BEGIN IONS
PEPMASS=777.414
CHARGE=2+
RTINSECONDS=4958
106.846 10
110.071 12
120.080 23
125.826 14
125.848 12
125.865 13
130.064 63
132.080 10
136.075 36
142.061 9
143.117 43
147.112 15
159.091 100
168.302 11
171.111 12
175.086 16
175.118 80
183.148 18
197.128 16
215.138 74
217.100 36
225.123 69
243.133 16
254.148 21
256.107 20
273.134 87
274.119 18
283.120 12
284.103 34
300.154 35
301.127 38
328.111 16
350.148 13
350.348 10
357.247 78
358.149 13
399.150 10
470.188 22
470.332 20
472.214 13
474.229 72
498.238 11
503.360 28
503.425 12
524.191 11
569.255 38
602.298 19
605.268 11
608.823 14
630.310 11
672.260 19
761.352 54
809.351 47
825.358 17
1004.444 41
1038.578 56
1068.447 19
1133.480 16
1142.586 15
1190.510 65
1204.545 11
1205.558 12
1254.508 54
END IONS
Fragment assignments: 147.11 = y1 +K, 357.25 = y3 +PI, 470.33 = y4 +I, 1038.58 = y10, 243.13 = b2 +EL, 300.15 = b3 +G, 225.12 = b2-H2O, 498.24 = b5-H2O, 215.14 = a2, 274.12 = internal-GIC, 328.11 = internal-PDD, 399.15 = internal-PDDA, 470.19 = internal-PDDAA, 569.26 = internal-PDDAAV
Hits:
#1 ELGICPDDAAVIPIK (90%)
Calculated mass: 1552.8171 Da | Explained intensity: 26% | Bond coverage: 6 of 14 | Species: Homo sapiens | Observed mass: 1552.813 Da | Order not fixed by the main ion series: E1-L2, I4-C5, P6-V11, P13-I14

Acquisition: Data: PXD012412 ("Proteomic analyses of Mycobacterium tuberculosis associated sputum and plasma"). The study covers Mycobacterium tuberculosis and Homo sapiens. Sample details: extract: FASP tryptic digest. Proteins were proteolysed with trypsin. Data were collected with HCD fragmentation on Q Exactive.